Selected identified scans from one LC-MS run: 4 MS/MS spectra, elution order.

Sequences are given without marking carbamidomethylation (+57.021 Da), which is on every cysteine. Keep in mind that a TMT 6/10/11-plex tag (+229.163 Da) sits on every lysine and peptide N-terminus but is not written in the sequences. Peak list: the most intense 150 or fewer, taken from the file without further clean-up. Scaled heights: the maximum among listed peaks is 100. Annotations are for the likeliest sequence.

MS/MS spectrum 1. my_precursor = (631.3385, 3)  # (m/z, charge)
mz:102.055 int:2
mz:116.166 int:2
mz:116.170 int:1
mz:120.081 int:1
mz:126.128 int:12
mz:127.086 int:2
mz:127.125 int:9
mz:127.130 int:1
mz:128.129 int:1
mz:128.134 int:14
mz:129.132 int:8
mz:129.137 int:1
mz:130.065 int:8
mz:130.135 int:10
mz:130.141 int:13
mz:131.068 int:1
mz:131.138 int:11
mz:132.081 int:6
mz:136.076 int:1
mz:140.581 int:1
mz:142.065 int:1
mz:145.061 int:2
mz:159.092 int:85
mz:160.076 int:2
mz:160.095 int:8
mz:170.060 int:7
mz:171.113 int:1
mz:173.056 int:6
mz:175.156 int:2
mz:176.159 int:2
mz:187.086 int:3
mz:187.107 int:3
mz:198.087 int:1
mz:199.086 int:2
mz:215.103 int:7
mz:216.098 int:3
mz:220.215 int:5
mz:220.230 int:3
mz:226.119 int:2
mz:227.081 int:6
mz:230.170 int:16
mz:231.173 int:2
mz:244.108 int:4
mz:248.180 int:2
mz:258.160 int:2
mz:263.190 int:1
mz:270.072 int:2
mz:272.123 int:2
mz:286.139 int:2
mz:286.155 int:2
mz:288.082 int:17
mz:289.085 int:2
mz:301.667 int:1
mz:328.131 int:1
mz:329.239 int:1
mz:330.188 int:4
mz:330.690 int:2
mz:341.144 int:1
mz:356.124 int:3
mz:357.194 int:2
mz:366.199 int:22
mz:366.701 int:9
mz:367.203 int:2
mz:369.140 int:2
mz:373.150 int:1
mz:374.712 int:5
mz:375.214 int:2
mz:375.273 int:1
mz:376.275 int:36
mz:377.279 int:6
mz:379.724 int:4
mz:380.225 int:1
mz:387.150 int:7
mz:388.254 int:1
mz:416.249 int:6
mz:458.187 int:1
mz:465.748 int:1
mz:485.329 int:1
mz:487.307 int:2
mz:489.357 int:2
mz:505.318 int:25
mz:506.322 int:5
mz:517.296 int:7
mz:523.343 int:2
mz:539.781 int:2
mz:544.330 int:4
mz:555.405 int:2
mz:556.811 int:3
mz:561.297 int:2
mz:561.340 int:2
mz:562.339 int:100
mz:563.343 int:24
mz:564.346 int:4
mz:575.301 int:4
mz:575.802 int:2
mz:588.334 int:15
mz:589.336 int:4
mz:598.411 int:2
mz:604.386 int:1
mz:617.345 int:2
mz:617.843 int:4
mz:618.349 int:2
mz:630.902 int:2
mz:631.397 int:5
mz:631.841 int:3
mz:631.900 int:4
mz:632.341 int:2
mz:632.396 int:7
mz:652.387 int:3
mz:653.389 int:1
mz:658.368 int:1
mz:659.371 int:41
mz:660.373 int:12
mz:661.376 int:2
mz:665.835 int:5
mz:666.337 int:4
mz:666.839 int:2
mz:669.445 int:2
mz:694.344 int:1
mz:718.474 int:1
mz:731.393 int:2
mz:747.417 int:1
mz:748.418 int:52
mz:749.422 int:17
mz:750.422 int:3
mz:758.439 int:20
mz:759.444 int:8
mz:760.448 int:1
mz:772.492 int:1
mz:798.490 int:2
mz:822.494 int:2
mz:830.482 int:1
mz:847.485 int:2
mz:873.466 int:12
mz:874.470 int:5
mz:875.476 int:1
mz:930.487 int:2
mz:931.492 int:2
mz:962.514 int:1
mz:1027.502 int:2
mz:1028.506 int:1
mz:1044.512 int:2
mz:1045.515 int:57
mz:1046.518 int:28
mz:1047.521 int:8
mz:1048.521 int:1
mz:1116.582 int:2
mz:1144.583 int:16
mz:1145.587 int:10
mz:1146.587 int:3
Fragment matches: y1+ +K at 376.275 | y2+ +E at 505.318 | y3+ +G at 562.339 | y4+ +W at 748.418 | y4++ at 374.712 | y5+ +V at 847.485 | y6+ +D at 962.514 | b1+ +W at 416.249 | b2+ +T at 517.296 | b3+ +A at 588.334 | b4+ +A at 659.371 | b5+ +V at 758.439 | b6+ +N(deam) at 873.466 | b7+ +G at 930.487 | b8+ +D at 1045.515 | b9+ +V at 1144.583 | y2-H2O+ at 487.307 | y3-H2O+ at 544.330 | y4-NH3+ at 731.393 | y4-NH3++ at 366.199 | b8-H2O+ at 1027.502 | a1+ at 388.254 | a9+ at 1116.582 | int. N(deam)G-CO at 145.061 | int. AV at 171.113 | int. N(deam)G at 173.056 | int. VN(deam)-CO at 187.107 | int. VN(deam) at 215.103 | int. WG at 244.108 | int. VW-CO at 258.160 | int. VN(deam)G at 272.123 | int. AVN(deam) at 286.139 | int. VW at 286.155 | int. N(deam)GD at 288.082 | int. WGE at 373.150 | int. VN(deam)GD at 387.150 | imm. E at 102.055 | imm. W at 159.092 | intact tag at 230.170 | reporter ion at 126.128 | reporter ion at 127.125 | reporter ion at 127.130 | reporter ion at 128.129 | reporter ion at 128.134 | reporter ion at 129.132 | reporter ion at 129.137 | reporter ion at 130.135 | reporter ion at 130.141 | reporter ion at 131.138 | imm. W isotope at 160.095 | intact tag isotope at 231.173 | int. N(deam)GD isotope at 289.085 | y4-NH3++ isotope at 366.701 | y4-NH3++ 2nd isotope at 367.203 | y4++ isotope at 375.214 | y1+ isotope at 377.279 | y2+ isotope at 506.322 | y3+ isotope at 563.343 | y3+ 2nd isotope at 564.346 | b3+ isotope at 589.336 | b4+ isotope at 660.373 | b4+ 2nd isotope at 661.376 | y4+ isotope at 749.422 | y4+ 2nd isotope at 750.422 | b5+ isotope at 759.444 | b5+ 2nd isotope at 760.448 | b6+ isotope at 874.470 | b6+ 2nd isotope at 875.476 | b7+ isotope at 931.492 | b8-H2O+ isotope at 1028.506 | b8+ isotope at 1046.518 | b8+ 2nd isotope at 1047.521 | b8+ 3rd isotope at 1048.521 | b9+ isotope at 1145.587 | b9+ 2nd isotope at 1146.587
Peptide candidates:
1. WTAAVN(deam)GDVWGEK 99%
PTMs: deamidation on N6; Taxon: Oceanidesulfovibrio marinus

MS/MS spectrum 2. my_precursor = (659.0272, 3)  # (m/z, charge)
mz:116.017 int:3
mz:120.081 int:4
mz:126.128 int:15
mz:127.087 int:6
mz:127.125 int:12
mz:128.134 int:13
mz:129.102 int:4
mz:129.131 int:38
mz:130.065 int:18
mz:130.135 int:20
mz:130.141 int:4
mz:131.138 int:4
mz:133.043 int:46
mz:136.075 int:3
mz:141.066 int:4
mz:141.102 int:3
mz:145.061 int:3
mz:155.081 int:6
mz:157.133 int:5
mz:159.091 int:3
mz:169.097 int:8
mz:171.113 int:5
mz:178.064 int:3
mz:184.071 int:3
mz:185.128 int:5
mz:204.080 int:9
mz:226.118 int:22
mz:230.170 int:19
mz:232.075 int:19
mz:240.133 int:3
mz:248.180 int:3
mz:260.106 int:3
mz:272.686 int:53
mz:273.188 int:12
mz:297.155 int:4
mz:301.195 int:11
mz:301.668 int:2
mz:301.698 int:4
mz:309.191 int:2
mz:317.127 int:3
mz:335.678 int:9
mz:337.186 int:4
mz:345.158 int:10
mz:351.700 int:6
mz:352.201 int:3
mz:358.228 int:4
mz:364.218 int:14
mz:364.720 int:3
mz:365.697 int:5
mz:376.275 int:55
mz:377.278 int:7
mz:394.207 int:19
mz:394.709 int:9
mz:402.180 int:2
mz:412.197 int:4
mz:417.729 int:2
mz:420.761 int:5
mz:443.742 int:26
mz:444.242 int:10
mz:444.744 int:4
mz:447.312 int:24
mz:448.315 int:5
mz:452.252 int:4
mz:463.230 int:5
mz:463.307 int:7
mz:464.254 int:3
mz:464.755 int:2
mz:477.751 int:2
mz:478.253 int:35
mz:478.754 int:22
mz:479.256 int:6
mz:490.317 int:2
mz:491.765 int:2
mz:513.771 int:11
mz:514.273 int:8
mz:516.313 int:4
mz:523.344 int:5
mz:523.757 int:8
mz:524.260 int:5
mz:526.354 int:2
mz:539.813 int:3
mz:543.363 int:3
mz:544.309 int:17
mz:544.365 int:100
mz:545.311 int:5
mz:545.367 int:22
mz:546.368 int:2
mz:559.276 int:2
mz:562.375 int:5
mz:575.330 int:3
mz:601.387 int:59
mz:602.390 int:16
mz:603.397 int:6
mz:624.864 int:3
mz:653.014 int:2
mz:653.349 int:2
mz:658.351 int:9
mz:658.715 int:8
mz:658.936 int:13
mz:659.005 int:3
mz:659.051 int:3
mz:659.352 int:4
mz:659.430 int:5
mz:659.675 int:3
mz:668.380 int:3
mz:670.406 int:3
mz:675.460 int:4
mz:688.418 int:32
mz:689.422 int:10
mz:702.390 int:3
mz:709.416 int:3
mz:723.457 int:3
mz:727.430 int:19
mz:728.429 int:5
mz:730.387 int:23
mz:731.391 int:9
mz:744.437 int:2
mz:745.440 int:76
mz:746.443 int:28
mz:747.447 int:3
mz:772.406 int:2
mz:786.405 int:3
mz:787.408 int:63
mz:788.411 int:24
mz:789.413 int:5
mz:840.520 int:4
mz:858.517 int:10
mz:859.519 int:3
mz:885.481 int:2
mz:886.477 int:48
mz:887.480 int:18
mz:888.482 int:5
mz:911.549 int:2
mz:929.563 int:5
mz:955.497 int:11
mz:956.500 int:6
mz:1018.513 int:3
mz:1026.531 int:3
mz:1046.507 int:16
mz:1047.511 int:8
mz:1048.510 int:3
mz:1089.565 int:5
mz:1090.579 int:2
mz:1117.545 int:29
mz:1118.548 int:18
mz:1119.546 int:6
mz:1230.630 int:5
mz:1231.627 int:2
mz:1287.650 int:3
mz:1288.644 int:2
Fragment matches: y1+ +K at 376.275 | y2+ +A at 447.312 | y3+ +P at 544.365 | y3++ at 272.686 | y4+ +G at 601.387 | y4++ at 301.195 | y5+ +S at 688.418 | y6+ +G at 745.440 | y7+ +L at 858.517 | y8+ +A at 929.563 | b2+ +AG at 358.228 | b3+ +W at 544.309 | b4+ +W at 730.387 | b5+ +G at 787.408 | b6+ +V at 886.477 | b7+ +C at 1046.507 | b8+ +A at 1117.545 | b9+ +L at 1230.630 | b10+ +G at 1287.650 | y3-H2O+ at 526.354 | y5-H2O+ at 670.406 | y6-H2O+ at 727.430 | y6-H2O++ at 364.218 | y7-H2O+ at 840.520 | y7-H2O++ at 420.761 | y8-H2O+ at 911.549 | a3+ at 516.313 | a4+ at 702.390 | a7+ at 1018.513 | int. GP-CO at 127.087 | int. PA-CO at 141.102 | int. GS at 145.061 | int. GP at 155.081 | int. AL-CO at 157.133 | int. PA at 169.097 | int. LG at 171.113 | int. AL at 185.128 | int. CA-CO at 204.080 | int. GPA at 226.118 | int. CA at 232.075 | int. VC at 260.106 | int. GVC at 317.127 | int. CAL at 345.158 | int. CALG at 402.180 | imm. C(cam) at 133.043 | imm. W at 159.091 | intact tag at 230.170 | reporter ion at 126.128 | reporter ion at 127.125 | reporter ion at 128.134 | reporter ion at 129.131 | reporter ion at 130.135 | reporter ion at 130.141 | reporter ion at 131.138 | y3++ isotope at 273.188 | y4++ isotope at 301.698 | y6-H2O++ isotope at 364.720 | y1+ isotope at 377.278 | y2+ isotope at 448.315 | b3+ isotope at 545.311 | y3+ isotope at 545.367 | y3+ 2nd isotope at 546.368 | y4+ isotope at 602.390 | y4+ 2nd isotope at 603.397 | y5+ isotope at 689.422 | y6-H2O+ isotope at 728.429 | b4+ isotope at 731.391 | y6+ isotope at 746.443 | y6+ 2nd isotope at 747.447 | b5+ isotope at 788.411 | b5+ 2nd isotope at 789.413 | y7+ isotope at 859.519 | b6+ isotope at 887.480 | b6+ 2nd isotope at 888.482 | b7+ isotope at 1047.511 | b7+ 2nd isotope at 1048.510 | b8+ isotope at 1118.548 | b8+ 2nd isotope at 1119.546 | b9+ isotope at 1231.627 | b10+ isotope at 1288.644
Peptide candidates:
1. AGWWGVCALGSGPAK 99%
PTMs: only the fixed ones; Taxon: Oceanidesulfovibrio marinus

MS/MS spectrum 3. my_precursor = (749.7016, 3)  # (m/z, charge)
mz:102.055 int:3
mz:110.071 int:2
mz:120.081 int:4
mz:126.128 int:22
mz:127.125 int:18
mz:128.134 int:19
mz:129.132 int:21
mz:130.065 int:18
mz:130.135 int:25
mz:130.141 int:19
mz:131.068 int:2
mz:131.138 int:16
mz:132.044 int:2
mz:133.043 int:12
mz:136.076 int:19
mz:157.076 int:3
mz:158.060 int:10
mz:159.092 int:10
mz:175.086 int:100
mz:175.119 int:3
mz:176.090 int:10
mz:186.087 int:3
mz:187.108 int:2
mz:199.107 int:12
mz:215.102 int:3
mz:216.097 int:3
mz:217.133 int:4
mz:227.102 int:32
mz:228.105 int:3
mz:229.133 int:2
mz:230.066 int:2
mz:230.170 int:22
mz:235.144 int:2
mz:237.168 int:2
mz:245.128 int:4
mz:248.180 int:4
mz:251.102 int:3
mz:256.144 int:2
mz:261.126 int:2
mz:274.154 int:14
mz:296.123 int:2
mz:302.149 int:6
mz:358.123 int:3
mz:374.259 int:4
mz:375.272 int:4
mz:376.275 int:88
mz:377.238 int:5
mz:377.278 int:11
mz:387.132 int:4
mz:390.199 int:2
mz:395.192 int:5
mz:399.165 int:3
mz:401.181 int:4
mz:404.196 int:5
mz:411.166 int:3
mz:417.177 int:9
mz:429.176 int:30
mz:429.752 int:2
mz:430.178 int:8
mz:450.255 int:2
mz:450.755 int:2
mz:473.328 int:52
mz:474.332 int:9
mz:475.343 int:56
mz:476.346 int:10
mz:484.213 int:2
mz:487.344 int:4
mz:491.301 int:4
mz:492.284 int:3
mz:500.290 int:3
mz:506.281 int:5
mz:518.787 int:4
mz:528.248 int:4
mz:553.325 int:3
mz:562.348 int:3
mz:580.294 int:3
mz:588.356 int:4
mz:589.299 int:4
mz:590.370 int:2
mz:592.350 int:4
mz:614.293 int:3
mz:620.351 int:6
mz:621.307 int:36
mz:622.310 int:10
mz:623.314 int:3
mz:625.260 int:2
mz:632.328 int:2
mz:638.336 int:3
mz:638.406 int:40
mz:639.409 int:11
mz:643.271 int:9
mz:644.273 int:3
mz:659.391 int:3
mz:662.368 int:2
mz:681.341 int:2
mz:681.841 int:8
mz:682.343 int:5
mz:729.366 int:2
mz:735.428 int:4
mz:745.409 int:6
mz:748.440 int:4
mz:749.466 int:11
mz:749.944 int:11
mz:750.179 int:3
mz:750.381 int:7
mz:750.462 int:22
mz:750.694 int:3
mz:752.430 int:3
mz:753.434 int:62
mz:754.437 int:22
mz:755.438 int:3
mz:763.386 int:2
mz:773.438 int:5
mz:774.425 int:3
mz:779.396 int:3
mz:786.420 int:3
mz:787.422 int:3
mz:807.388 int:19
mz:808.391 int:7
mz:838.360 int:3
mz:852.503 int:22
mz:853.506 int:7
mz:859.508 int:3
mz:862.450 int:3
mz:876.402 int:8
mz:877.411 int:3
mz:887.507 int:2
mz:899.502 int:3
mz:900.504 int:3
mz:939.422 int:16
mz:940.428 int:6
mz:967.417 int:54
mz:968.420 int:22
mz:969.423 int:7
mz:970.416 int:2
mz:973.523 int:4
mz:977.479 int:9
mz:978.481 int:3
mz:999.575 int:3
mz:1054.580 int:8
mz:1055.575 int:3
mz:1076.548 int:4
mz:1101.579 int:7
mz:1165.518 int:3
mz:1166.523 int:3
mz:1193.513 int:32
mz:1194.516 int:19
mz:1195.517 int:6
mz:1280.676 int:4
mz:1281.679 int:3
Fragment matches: y1+ +K at 376.275 | y2+ +V at 475.343 | y3+ +Y at 638.406 | y4+ +D at 753.434 | y5+ +V at 852.503 | y6+ +W(ox) at 1054.580 | y8+ +PE at 1280.676 | b1+ +F at 377.238 | b2+ +E at 506.281 | b3+ +D at 621.307 | b4+ +W at 807.388 | b5+ +C at 967.417 | b7+ +PE at 1193.513 | y4-H2O+ at 735.428 | y6-H2O++ at 518.787 | y8-NH3++ at 632.328 | a4+ at 779.396 | a5+ at 939.422 | a7+ at 1165.518 | int. VD-CO at 187.108 | int. PE-CO at 199.107 | int. VD at 215.102 | int. PE at 227.102 | int. W(ox)V-CO at 274.154 | int. W(ox)V at 302.149 | int. CPE at 387.132 | int. PEW(ox)-H2O at 411.166 | int. W(ox)VD at 417.177 | int. PEW(ox) at 429.176 | int. PEW(ox)V at 528.248 | int. PEW(ox)VD at 643.271 | imm. E at 102.055 | imm. F at 120.081 | imm. C(cam) at 133.043 | imm. Y at 136.076 | imm. W at 159.092 | intact tag at 230.170 | reporter ion at 126.128 | reporter ion at 127.125 | reporter ion at 128.134 | reporter ion at 129.132 | reporter ion at 130.135 | reporter ion at 130.141 | reporter ion at 131.138 | int. PE isotope at 228.105 | y1+ isotope at 377.278 | int. PEW(ox) isotope at 430.178 | y2+ isotope at 476.346 | b3+ isotope at 622.310 | b3+ 2nd isotope at 623.314 | y3+ isotope at 639.409 | int. PEW(ox)VD isotope at 644.273 | y4+ isotope at 754.437 | y4+ 2nd isotope at 755.438 | b4+ isotope at 808.391 | y5+ isotope at 853.506 | a5+ isotope at 940.428 | b5+ isotope at 968.420 | b5+ 2nd isotope at 969.423 | y6+ isotope at 1055.575 | a7+ isotope at 1166.523 | b7+ isotope at 1194.516 | b7+ 2nd isotope at 1195.517 | y8+ isotope at 1281.679
Peptide candidates:
1. FEDWCPEW(ox)VDYVK 90%
PTMs: oxidation on W8; Taxon: Oceanidesulfovibrio marinus

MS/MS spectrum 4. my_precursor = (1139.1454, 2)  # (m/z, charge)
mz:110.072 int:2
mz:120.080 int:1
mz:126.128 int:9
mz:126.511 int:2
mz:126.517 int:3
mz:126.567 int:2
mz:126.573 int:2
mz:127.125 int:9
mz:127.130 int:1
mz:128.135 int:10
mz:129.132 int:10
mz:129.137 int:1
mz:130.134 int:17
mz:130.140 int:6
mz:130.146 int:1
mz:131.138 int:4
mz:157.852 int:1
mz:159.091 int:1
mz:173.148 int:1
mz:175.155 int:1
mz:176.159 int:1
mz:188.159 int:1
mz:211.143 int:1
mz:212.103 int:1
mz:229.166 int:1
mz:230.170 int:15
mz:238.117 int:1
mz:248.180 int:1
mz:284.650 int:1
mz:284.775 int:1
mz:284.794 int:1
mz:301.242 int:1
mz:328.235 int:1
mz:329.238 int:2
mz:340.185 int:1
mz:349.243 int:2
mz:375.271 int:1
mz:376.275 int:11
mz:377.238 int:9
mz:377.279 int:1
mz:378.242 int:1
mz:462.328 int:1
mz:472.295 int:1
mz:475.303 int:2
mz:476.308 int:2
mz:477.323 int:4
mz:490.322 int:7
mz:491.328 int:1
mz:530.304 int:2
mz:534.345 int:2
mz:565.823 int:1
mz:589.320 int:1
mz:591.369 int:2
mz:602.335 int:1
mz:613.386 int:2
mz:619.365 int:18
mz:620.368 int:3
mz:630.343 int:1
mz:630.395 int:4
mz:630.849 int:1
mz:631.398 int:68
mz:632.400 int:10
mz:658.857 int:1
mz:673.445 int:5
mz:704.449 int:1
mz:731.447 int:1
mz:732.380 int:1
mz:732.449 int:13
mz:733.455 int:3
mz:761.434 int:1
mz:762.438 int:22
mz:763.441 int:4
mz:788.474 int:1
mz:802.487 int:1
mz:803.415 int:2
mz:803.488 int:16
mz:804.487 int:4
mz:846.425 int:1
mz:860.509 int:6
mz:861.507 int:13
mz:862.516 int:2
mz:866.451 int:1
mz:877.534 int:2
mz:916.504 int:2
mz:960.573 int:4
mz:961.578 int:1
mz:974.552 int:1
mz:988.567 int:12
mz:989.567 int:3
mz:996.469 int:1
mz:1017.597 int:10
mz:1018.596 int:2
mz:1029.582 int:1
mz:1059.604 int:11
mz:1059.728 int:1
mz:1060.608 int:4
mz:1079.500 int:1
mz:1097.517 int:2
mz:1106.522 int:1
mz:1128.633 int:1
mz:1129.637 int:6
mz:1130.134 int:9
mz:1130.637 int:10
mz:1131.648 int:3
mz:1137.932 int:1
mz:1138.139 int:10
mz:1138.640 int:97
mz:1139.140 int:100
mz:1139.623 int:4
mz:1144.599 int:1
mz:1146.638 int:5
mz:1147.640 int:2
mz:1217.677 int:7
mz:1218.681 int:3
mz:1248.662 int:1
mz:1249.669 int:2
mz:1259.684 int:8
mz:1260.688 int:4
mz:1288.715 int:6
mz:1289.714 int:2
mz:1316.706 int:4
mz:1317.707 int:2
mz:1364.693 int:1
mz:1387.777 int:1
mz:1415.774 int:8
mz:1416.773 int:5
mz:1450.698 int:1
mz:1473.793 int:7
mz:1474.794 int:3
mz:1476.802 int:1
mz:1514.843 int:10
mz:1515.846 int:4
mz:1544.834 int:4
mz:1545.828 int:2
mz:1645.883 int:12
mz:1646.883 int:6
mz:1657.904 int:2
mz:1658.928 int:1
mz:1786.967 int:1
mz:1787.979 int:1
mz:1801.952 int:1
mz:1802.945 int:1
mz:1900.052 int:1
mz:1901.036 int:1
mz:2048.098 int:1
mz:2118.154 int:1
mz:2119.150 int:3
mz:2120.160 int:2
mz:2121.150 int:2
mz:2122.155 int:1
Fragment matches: y1+ +K at 376.275 | y2+ +T at 477.323 | y3+ +G at 534.345 | y4+ +P at 631.398 | y5+ +M at 762.438 | y6+ +V at 861.507 | y7+ +V at 960.573 | y8+ +G at 1017.597 | y9+ +E at 1146.638 | y10+ +A at 1217.677 | y11+ +A at 1288.715 | y13+ +GQ at 1473.793 | y14+ +A at 1544.834 | y15+ +L at 1657.904 | y16+ +E at 1786.967 | y17+ +L at 1900.052 | b1+ +F at 377.238 | b2+ +L at 490.322 | b3+ +E at 619.365 | b4+ +L at 732.449 | b5+ +A at 803.488 | b6+ +G at 860.509 | b7+ +Q at 988.567 | b8+ +A at 1059.604 | b10+ +AE at 1259.684 | b11+ +G at 1316.706 | b12+ +V at 1415.774 | b13+ +V at 1514.843 | b14+ +M at 1645.883 | y4-H2O+ at 613.386 | y9-H2O+ at 1128.633 | a1+ at 349.243 | a2+ at 462.328 | a3+ at 591.369 | a12+ at 1387.777 | parent-H2O++ at 1129.637 | parent++ at 1138.640 | imm. F at 120.080 | intact tag at 230.170 | reporter ion at 126.128 | reporter ion at 127.125 | reporter ion at 127.130 | reporter ion at 128.135 | reporter ion at 129.132 | reporter ion at 129.137 | reporter ion at 130.134 | reporter ion at 130.140 | reporter ion at 130.146 | reporter ion at 131.138 | y1+ isotope at 377.279 | b1+ isotope at 378.242 | b2+ isotope at 491.328 | b3+ isotope at 620.368 | y4+ isotope at 632.400 | b4+ isotope at 733.455 | y5+ isotope at 763.441 | b5+ isotope at 804.487 | y6+ isotope at 862.516 | y7+ isotope at 961.578 | b7+ isotope at 989.567 | y8+ isotope at 1018.596 | b8+ isotope at 1060.608 | parent-H2O++ isotope at 1130.134 | parent-H2O++ 2nd isotope at 1130.637 | parent++ isotope at 1139.140 | y9+ isotope at 1147.640 | y10+ isotope at 1218.681 | b10+ isotope at 1260.688 | y11+ isotope at 1289.714 | b11+ isotope at 1317.707 | b12+ isotope at 1416.773 | y13+ isotope at 1474.794 | b13+ isotope at 1515.846 | y14+ isotope at 1545.828 | b14+ isotope at 1646.883 | y16+ isotope at 1787.979
Peptide candidates:
1. FLELAGQAAEGVVMPGTK selected as M+1 99%
PTMs: only the fixed ones

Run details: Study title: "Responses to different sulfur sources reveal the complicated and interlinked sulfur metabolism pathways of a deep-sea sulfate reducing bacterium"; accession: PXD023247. The sample was obtained from Oceanidesulfovibrio marinus. Recorded for this sample: run type: fraction series; strain: CS1; material: cells. Digestion of the proteins employed trypsin. Instrument: Q Exactive Plus, HCD.